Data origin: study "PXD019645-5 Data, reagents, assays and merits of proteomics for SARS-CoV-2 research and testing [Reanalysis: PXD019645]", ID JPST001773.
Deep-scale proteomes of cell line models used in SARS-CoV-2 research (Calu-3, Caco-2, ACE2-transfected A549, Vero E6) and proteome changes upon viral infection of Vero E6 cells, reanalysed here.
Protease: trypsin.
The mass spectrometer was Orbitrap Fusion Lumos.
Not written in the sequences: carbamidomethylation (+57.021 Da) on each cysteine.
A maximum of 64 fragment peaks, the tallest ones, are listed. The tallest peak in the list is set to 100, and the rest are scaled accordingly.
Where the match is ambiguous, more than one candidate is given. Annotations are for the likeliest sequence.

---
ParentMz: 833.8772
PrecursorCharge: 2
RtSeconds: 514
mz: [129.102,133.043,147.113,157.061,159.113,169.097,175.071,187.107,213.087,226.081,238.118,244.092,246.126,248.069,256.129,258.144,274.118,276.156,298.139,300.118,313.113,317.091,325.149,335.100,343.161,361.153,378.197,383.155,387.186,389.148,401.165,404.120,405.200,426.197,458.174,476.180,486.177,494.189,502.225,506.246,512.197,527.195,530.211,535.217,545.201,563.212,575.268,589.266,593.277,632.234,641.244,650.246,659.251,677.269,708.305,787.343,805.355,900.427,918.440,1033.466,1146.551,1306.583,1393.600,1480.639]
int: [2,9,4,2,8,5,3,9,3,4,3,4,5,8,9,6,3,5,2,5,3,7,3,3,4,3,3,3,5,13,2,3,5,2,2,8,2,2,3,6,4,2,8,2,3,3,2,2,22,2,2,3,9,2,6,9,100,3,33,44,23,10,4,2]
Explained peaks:
147.11,y1+ +K
276.16,y2+ +E
405.20,y3+ +E
506.25,y4+ +T
593.28,y5+ +S
708.31,y6+ +D
805.36,y7+ +P
918.44,y8+ +L
1033.47,y9+ +D
1146.55,y10+ +L
1306.58,y11+ +C
1393.60,y12+ +S
1480.64,y13+ +S
187.11,b2+ +VS
129.10,y1-H2O+
258.14,y2-H2O+
387.19,y3-H2O+
575.27,y5-H2O+
787.34,y7-H2O+
900.43,y8-H2O+
169.10,b2-H2O+
256.13,b3-H2O+
343.16,b4-H2O+
159.11,a2+
157.06,int(SS-H2O)
175.07,int(SS)
213.09,int(PD)
248.07,int(SC)
300.12,int(PDS)
317.09,int(SSC-H2O)
335.10,int(SSC)
361.15,int(SCL)
389.15,int(CLD)
401.17,int(PDST)
476.18,int(SCLD)
530.21,int(PDSTE)
659.25,int(PDSTEE)
133.04,imm C(cam)
Putative peptide: VSSSCLDLPDSTEEK
Match probability: 99%
Modified residues: only the fixed ones; Formula: C67H111N17O30S; Calculated monoisotopic mass: 1665.7403 Da; Precursor error: -0.3 ppm; Explained intensity: 85%; Bond coverage: 13 of 14; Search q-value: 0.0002